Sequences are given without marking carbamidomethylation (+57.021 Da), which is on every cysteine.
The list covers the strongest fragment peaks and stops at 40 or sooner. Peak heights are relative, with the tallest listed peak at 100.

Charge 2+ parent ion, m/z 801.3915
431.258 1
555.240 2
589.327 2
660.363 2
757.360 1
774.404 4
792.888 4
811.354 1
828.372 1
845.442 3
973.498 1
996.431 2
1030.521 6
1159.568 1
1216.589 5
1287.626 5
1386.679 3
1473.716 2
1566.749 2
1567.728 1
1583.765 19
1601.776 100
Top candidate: QSVAGEGQANASAGIGGK, near certain, 99%
PTMs: none
Calculated monoisotopic mass: 1600.7805 Da
Explained intensity: 86%
Residues whose order the peaks leave open: S12-A13, G14-K18
What each peak is: 431.258 -> y5+ | 589.327 -> y7+ +SA | 660.363 -> y8+ +A | 774.404 -> y9+ +N | 845.442 -> y10+ +A | 973.498 -> y11+ +Q | 1030.521 -> y12+ +G | 1159.568 -> y13+ +E | 1216.589 -> y14+ +G | 1287.626 -> y15+ +A | 1386.679 -> y16+ +V | 1473.716 -> y17+ +S | 828.372 -> b9+ | 555.240 -> b6-NH3+ | 811.354 -> b9-NH3+ | 996.431 -> b11-NH3+ | 792.888 -> prec-NH3++ | 1601.776 -> prec+

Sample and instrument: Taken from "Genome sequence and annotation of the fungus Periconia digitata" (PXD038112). Taxon: Periconia digitata. Conditions of this sample: strain: Y3 (CNCM I-4278); material: mycelium. Enzyme: trypsin. Data acquired on timsTOF Pro.